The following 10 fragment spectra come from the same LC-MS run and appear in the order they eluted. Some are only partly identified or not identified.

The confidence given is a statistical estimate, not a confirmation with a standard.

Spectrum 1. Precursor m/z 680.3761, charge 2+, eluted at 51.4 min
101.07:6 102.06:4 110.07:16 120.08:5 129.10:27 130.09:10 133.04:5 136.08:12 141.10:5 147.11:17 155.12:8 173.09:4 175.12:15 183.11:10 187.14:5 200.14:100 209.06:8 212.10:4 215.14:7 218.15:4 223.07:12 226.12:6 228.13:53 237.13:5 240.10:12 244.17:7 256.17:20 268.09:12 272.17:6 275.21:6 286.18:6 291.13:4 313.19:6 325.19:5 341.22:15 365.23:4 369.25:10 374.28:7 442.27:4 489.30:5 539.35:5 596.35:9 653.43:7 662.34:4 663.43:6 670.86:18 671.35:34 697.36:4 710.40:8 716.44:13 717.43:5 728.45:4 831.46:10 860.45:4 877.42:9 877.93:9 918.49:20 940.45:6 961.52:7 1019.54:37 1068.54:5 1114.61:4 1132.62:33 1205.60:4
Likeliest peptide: NILTSN[+0.9840]NIDVKK (good, 95%)
Formula: C58H102N16O21
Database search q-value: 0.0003
Taxon: Homo sapiens
Matched peaks: 147.11 = y(1), 275.21 = y(2), 374.28 = y(3), 489.30 = y(4), 831.46 = y(7), 918.49 = y(8), 1019.54 = y(9), 1132.62 = y(10), 228.13 = b(2), 341.22 = b(3), 442.27 = b(4), 129.10 = y(1)-H2O, 130.09 = y(1)-NH3, 1114.61 = y(10)-H2O, 200.14 = a(2), 187.14 = internal-LT-CO, 215.14 = internal-LT

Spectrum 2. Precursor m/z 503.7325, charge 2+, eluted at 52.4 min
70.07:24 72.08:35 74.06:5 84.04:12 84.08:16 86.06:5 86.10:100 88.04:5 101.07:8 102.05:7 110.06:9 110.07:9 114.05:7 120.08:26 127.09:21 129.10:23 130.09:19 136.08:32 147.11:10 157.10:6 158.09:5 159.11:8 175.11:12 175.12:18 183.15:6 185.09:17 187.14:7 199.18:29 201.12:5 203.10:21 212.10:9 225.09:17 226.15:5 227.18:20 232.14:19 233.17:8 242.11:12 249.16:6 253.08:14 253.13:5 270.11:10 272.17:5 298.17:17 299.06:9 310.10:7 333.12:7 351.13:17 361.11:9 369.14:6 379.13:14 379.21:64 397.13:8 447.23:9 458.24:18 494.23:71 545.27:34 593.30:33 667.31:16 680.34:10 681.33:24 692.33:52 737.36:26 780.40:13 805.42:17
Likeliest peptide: [+26.0157]-QDGSVDFGR (fair, 75%)
Matched peaks: 175.12 = y(1), 232.14 = y(2), 379.21 = y(3), 494.23 = y(4), 593.30 = y(5), 680.34 = y(6), 737.36 = y(7), 270.11 = b(2), 158.09 = y(1)-NH3, 253.08 = b(2)-NH3, 310.10 = b(3)-NH3, 397.13 = b(4)-NH3, 127.09 = a(1), 242.11 = a(2), 72.08 = imm. V, 84.04 = imm. Q-NH3, 88.04 = imm. D, 101.07 = imm. Q, 120.08 = imm. F

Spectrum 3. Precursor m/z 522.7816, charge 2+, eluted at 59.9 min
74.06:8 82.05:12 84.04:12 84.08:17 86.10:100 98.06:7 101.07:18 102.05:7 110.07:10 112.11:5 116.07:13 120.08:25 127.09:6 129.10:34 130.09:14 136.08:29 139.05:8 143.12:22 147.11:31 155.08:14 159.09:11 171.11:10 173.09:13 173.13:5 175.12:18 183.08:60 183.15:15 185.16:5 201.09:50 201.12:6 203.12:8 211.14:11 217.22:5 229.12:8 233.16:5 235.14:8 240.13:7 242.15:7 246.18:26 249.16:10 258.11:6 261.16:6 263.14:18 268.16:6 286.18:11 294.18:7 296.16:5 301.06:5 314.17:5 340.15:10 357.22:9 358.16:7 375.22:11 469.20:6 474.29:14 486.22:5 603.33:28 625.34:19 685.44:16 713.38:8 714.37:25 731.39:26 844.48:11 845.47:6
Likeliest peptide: [+42.0106]-TGLQEVEVK (good, 85%)
Formula: C45H77N11O17
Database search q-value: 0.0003
Taxon: Homo sapiens
Matched peaks: 147.11 = y(1), 246.18 = y(2), 375.22 = y(3), 474.29 = y(4), 603.33 = y(5), 731.39 = y(6), 844.48 = y(7), 201.09 = b(2), 314.17 = b(3), 129.10 = y(1)-H2O, 130.09 = y(1)-NH3, 713.38 = y(6)-H2O, 714.37 = y(6)-NH3, 183.08 = b(2)-H2O, 296.16 = b(3)-H2O, 116.07 = a(1), 173.09 = a(2), 286.18 = a(3), 143.12 = internal-GL-CO, 171.11 = internal-GL, 201.12 = internal-EV-CO, 229.12 = internal-EV, 242.15 = internal-LQ, 258.11 = internal-QE, 340.15 = internal-EVE-H2O, 358.16 = internal-EVE, 486.22 = internal-QEVE, 74.06 = imm. T, 84.04 = imm. E-H2O, 84.08 = imm. K-NH3, 86.10 = imm. L/I, 101.07 = imm. Q, 102.05 = imm. E

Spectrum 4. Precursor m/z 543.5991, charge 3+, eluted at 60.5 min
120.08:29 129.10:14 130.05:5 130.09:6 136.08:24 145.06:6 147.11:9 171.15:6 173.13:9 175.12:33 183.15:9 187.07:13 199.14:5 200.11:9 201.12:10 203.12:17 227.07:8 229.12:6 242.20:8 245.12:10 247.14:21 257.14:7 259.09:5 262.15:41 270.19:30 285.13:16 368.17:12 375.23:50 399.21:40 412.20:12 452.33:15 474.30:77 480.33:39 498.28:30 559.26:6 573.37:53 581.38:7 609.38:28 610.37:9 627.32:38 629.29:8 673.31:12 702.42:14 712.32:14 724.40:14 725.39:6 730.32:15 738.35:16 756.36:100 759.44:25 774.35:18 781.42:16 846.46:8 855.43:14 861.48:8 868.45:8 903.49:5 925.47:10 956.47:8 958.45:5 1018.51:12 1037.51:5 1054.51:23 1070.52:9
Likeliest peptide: [+26.0157]-TFHFNTVEEVHSR (good, 85%)
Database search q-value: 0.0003
Taxon: Homo sapiens
Matched peaks: 175.12 = y(1), 262.15 = y(2), 399.21 = y(3), 200.11 = y(3)++, 498.28 = y(4), 627.32 = y(5), 756.36 = y(6), 855.43 = y(7), 956.47 = y(8), 1070.52 = y(9), 412.20 = b(3), 559.26 = b(4), 673.31 = b(5), 774.35 = b(6), 245.12 = y(2)-NH3, 738.35 = y(6)-H2O, 247.14 = a(2), 120.08 = imm. F

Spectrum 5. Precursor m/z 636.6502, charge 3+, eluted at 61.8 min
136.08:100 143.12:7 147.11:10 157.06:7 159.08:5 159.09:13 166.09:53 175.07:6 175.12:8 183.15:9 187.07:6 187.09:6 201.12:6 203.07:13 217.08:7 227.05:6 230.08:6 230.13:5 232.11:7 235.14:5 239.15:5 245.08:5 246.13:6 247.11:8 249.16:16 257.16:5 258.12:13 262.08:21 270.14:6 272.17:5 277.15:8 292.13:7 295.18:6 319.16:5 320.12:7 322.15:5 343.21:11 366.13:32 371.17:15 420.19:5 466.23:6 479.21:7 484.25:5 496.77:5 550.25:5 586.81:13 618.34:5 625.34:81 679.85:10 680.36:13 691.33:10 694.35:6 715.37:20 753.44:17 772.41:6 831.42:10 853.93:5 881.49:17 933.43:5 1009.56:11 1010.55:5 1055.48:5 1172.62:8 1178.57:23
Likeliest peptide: VM[+15.9949]PIC[+57.0215]LPSK[+57.0215]DYAEVGR (speculative, 25%)
Matched peaks: 175.12 = y(1), 694.35 = y(6), 1178.57 = y(10), 831.42 = y(14)++, 247.11 = b(2), 136.08 = imm. Y

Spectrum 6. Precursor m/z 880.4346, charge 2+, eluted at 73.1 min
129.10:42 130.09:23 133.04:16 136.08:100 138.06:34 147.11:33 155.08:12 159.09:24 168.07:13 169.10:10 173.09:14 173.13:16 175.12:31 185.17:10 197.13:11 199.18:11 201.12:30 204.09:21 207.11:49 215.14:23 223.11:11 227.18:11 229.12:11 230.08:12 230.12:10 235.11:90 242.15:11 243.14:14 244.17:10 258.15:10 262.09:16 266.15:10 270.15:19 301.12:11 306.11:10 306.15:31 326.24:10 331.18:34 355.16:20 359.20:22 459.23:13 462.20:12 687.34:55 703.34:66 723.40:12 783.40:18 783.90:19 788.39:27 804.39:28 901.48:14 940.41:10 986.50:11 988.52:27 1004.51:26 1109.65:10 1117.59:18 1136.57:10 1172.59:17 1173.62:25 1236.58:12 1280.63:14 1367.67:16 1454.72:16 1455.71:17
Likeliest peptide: YAASSYLSLTPEQW[+15.9949]K (fair, 70%)
Matched peaks: 147.11 = y(1), 703.34 = y(5), 804.39 = y(6), 459.23 = y(7)++, 1004.51 = y(8), 1117.59 = y(9), 1367.67 = y(11), 1454.72 = y(12), 235.11 = b(2), 306.15 = b(3), 129.10 = y(1)-H2O, 130.09 = y(1)-NH3, 331.18 = y(2)-H2O, 986.50 = y(8)-H2O, 462.20 = b(5)-H2O, 1136.57 = b(11)-H2O, 207.11 = a(2), 173.13 = internal-LS-CO, 197.13 = internal-LT-H2O, 201.12 = internal-LS, 215.14 = internal-LT, 230.12 = internal-AAS, 355.16 = internal-PEQ, 136.08 = imm. Y, 159.09 = imm. W, 1455.71 = y(12) iso1

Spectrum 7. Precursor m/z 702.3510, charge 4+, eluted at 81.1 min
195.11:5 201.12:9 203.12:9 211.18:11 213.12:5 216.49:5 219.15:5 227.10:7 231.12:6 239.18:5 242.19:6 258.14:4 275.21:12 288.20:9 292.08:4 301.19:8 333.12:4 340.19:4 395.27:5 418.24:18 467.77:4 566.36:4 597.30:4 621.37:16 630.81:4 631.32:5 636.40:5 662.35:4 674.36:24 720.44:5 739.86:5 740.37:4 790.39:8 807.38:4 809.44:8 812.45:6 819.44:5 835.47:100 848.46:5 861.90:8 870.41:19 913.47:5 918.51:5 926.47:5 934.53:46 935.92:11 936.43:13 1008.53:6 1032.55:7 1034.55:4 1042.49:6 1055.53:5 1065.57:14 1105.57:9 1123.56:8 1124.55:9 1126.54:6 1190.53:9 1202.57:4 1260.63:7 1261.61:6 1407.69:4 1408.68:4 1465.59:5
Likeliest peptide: VTISC[+57.0215]RM[+15.9949]SQGISSYLAWYQQKPGK isolated at M+2 (tentative, 55%) or VTISC[+57.0215]RM[+15.9949]SQ[+0.9840]GISSYLAWYQQKPGK isolated at M+1 (speculative, 15%)
Either deamidation, or the instrument picked a heavier isotope.
Matched peaks under the best match: 301.19 = y(3), 848.46 = y(7), 1034.55 = y(8), 1105.57 = y(9), 1202.57 = y(20)++, 201.12 = b(2), 1124.55 = b(19)++

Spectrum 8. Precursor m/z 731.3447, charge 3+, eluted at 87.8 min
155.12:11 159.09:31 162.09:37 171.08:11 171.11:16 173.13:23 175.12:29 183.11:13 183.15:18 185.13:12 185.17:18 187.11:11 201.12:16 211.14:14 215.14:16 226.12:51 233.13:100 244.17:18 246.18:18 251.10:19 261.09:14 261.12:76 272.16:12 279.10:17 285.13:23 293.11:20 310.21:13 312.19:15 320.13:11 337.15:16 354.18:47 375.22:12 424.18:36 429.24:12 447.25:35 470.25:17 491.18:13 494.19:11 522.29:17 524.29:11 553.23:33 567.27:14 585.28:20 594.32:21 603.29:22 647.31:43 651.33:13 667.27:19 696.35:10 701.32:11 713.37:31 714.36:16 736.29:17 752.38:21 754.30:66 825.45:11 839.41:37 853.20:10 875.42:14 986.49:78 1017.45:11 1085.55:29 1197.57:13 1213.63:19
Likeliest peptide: [+26.0157]-AYYENSPQQVFSTEFEVK (good, 90%)
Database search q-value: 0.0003
Taxon: Homo sapiens
Matched peaks: 246.18 = y(2), 375.22 = y(3), 522.29 = y(4), 651.33 = y(5), 752.38 = y(6), 839.41 = y(7), 986.49 = y(8), 1085.55 = y(9), 261.12 = b(2), 424.18 = b(3), 553.23 = b(4), 667.27 = b(5), 754.30 = b(6), 736.29 = b(6)-H2O, 233.13 = a(2), 354.18 = internal-PQQ, 494.19 = internal-YENS

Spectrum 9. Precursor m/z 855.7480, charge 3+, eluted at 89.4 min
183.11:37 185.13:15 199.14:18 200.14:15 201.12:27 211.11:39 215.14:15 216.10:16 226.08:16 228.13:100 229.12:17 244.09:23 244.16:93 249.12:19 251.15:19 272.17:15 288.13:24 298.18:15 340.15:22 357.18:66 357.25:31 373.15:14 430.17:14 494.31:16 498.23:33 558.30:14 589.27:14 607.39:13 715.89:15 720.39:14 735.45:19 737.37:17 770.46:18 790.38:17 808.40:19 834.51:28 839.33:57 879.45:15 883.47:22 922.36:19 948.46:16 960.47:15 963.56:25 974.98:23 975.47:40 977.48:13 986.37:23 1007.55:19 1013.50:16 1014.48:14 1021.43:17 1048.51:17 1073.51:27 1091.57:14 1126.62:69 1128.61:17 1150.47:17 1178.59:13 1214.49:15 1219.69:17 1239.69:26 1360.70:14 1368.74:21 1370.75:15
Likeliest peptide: LNEWTSADMM[+15.9949]ELYEVQLHLPK isolated at M+2 (tentative, 50%) or LNEWTSADM[+15.9949]MELYEVQLHLPK isolated at M+2 (tentative, 50%)
Same sequence; the site is what is uncertain.
Taxon: Homo sapiens
Matched peaks under the best match: 244.16 = y(2), 357.25 = y(3), 494.31 = y(4), 607.39 = y(5), 735.45 = y(6), 834.51 = y(7), 963.56 = y(8), 1126.62 = y(9), 1239.69 = y(10), 1368.74 = y(11), 960.47 = y(16)++, 228.13 = b(2), 357.18 = b(3), 211.11 = b(2)-NH3, 340.15 = b(3)-NH3, 200.14 = a(2), 430.17 = internal-NEW

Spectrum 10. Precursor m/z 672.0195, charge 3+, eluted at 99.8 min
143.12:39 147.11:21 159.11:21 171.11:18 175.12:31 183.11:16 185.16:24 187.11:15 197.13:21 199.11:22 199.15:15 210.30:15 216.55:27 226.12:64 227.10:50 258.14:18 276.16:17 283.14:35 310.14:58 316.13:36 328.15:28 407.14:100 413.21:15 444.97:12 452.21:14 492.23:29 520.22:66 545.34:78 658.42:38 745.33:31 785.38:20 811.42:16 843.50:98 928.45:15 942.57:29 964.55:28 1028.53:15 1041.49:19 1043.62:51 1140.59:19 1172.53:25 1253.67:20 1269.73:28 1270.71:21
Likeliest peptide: [+42.0106]-FC[+57.0215]GLPQPETVGQLGTVLR (good, 90%)
Formula: C89H144N24O27S
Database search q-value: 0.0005
Taxon: Homo sapiens
Matched peaks: 175.12 = y(1), 545.34 = y(5), 658.42 = y(6), 843.50 = y(8), 942.57 = y(9), 1043.62 = y(10), 1269.73 = y(12), 407.14 = b(3), 520.22 = b(4), 745.33 = b(6), 492.23 = a(4), 258.14 = internal-TVG, 310.14 = internal-PET-H2O, 328.15 = internal-PET

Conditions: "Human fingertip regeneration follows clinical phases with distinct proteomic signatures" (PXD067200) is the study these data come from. The sample material stems from Homo sapiens. Recorded for this sample: material: wound fluid; clinical group: fingertip amputation wound; treatment: silicone finger cap. The peptides come from proteins digested with trypsin. Mass spectrometer used: Q Exactive HF.